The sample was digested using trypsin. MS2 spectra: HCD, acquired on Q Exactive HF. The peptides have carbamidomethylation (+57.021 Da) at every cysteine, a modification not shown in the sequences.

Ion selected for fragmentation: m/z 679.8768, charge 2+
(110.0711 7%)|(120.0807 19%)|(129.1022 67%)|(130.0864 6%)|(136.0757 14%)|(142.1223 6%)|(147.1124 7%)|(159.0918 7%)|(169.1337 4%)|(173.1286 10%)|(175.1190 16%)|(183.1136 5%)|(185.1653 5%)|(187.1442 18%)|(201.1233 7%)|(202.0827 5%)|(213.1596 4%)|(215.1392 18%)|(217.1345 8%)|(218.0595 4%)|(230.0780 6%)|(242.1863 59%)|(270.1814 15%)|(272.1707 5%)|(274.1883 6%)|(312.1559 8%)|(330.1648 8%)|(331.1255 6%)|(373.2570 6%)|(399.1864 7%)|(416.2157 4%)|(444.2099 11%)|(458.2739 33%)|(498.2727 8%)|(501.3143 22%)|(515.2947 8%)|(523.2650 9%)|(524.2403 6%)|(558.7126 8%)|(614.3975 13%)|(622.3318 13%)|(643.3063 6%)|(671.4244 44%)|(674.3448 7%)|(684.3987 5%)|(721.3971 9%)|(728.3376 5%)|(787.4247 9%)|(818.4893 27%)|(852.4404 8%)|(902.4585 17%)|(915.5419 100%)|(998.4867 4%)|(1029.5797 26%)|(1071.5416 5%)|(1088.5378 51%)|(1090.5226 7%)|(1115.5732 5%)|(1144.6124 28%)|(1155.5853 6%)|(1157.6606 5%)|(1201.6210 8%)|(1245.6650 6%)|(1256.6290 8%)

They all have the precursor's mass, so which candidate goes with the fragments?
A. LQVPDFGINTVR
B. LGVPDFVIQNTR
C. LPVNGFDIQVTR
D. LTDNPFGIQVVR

Which one? D, LTDNPFGIQVVR. How many b and y ions does each candidate match? 3 for A, 3 for B, 2 for C and 16 for D.

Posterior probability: 99%
Ions assigned: [(120.08, "immonium F"), (175.12, "y1"), (187.14, "a2"), (202.08, "DN-CO internal"), (215.14, "b2"), (230.08, "DN internal"), (274.19, "y2"), (312.16, "b3-H2O"), (330.16, "b3"), (331.13, "TDN internal"), (373.26, "y3"), (416.22, "a4"), (444.21, "b4"), (458.27, "y8++"), (501.31, "y4"), (515.29, "y9++"), (524.24, "b5-NH3"), (614.40, "y5"), (671.42, "y6"), (818.49, "y7"), (915.54, "y8"), (1029.58, "y9"), (1144.61, "y10"), (1245.67, "y11")]